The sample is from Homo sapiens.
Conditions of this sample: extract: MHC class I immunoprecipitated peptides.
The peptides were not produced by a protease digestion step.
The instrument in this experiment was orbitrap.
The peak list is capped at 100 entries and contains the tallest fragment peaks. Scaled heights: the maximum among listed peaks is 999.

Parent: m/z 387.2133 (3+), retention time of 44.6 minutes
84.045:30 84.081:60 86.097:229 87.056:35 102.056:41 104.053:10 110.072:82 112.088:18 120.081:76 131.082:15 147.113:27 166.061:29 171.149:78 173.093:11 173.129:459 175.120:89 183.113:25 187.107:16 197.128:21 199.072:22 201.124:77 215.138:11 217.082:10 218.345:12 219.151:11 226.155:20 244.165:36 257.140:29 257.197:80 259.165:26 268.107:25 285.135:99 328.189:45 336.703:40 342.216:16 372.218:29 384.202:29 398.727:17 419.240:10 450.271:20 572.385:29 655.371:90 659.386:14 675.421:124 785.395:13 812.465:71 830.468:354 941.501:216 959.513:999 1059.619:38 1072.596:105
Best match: SLESAPRIMR
Confidence: 0.99
Also possible: none close
Bonds covered: 7 of 9 | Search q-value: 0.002 | Protein match: Queuine tRNA-ribosyltransferase catalytic subunit 1 (QTRT1, Q9BXR0) | Residues: 9-18 | Measured neutral mass: 1158.618 Da | Stretches of unproven order: P6-R7, I8-M9
Fragment annotation: 959.51 -> y8, 173.13 -> a2, 830.47 -> y7, 86.10 -> imm(L/I), 941.50 -> y8-H2O, 1072.60 -> y9, 655.37 -> y5-NH3, 175.12 -> y1, 201.12 -> b2, 812.47 -> y7-H2O, 328.19 -> y5-NH3²⁺, 102.06 -> imm(E), 336.70 -> y5²⁺, 84.05 -> imm(E-H2O), 372.22 -> y6²⁺, 183.11 -> b2-H2O, 199.07 -> ES-H2O internal, 112.09 -> imm(R-NH3), 419.24 -> y3, 104.05 -> imm(M), 217.08 -> ES internal